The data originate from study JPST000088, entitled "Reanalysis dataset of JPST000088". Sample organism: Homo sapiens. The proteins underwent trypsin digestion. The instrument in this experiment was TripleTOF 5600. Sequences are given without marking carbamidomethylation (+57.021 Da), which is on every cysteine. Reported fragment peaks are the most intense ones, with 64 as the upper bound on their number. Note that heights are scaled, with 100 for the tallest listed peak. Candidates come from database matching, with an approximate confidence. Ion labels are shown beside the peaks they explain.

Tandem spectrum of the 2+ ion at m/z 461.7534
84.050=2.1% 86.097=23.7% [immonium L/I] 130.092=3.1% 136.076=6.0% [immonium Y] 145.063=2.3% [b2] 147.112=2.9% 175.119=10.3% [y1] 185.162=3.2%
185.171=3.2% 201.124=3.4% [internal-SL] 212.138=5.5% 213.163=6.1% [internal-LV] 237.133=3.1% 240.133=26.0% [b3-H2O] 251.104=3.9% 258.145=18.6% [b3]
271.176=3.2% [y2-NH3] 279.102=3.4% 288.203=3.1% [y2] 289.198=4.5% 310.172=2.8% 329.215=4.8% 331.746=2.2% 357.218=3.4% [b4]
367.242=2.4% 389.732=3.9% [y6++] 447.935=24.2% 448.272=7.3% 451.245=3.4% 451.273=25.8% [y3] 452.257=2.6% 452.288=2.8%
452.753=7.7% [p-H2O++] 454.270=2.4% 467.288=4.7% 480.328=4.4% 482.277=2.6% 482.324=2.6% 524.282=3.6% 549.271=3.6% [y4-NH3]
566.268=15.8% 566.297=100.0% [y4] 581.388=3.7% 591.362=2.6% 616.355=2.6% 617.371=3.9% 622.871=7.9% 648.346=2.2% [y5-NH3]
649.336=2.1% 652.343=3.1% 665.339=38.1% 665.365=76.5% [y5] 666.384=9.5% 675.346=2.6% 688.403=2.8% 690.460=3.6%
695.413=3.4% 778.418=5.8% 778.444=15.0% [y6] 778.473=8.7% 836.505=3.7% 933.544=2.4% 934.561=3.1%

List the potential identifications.
GSLVDYLR
Match confidence: 99%

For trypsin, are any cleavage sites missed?
Zero missed sites.

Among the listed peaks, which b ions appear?
b2, b3 and b4.